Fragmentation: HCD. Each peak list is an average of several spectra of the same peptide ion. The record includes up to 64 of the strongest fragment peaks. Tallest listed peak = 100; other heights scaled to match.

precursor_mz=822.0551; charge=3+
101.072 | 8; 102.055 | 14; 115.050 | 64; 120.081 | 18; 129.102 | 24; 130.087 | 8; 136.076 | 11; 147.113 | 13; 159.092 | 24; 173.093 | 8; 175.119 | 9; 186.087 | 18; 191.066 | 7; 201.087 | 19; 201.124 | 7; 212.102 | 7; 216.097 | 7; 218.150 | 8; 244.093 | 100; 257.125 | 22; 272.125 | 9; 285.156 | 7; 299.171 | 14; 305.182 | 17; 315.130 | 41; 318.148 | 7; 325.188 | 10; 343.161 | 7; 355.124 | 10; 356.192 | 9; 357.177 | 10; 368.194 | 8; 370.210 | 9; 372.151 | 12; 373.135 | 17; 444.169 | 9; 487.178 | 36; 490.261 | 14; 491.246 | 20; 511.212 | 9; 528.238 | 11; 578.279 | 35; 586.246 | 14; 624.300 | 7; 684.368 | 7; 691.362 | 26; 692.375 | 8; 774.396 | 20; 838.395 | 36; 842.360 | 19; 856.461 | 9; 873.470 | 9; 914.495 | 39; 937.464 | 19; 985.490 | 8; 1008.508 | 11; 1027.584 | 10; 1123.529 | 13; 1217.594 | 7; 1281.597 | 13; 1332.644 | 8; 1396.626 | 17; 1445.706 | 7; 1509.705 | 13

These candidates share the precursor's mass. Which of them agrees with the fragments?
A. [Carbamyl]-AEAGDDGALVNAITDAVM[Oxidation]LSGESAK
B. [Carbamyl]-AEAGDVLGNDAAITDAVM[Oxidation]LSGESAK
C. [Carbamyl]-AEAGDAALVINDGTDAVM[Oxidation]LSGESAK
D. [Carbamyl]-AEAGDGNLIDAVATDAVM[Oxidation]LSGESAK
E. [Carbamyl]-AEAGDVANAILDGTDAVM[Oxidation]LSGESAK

E ([Carbamyl]-AEAGDVANAILDGTDAVM[Oxidation]LSGESAK). Matches (b and y ions) = 15 for A, 16 for B, 17 for C, 15 for D and 20 for E.

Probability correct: 99%
Annotated peaks: b2 at 244.093; b1 at 115.050; b3 at 315.130; y8 at 838.395; b5 at 487.178; y6 at 578.279; y7 at 691.362; y1-H2O at 129.102; int. ANA at 257.125; y5 at 491.246; y8-CH4SO at 774.396; b9 at 842.360; y9 at 937.464; int. EA at 201.087; int. AN at 186.087; y14 at 1396.626; int. EAGD at 373.135; y3 at 305.182; immonium E at 102.055; b6 at 586.246; int. NAI at 299.171; y1 at 147.113; y11 at 1123.529; y15 at 1509.705; y13 at 1281.597; b4 at 372.151; y10 at 1008.508; y9-CH4SO at 873.470; int. ANAI at 370.210; int. GDV at 272.125; int. VANA at 356.192; y14-CH4SO at 1332.644; y1-NH3 at 130.087; y7 isotope at 692.375; y2 at 218.150; int. EA-CO at 173.093; a2 at 216.097; y2-NH3 at 201.124; y15-CH4SO at 1445.706; y13-CH4SO at 1217.594; int. AGDV at 343.161; int. AVM[Oxidation] at 318.148; int. VAN at 285.156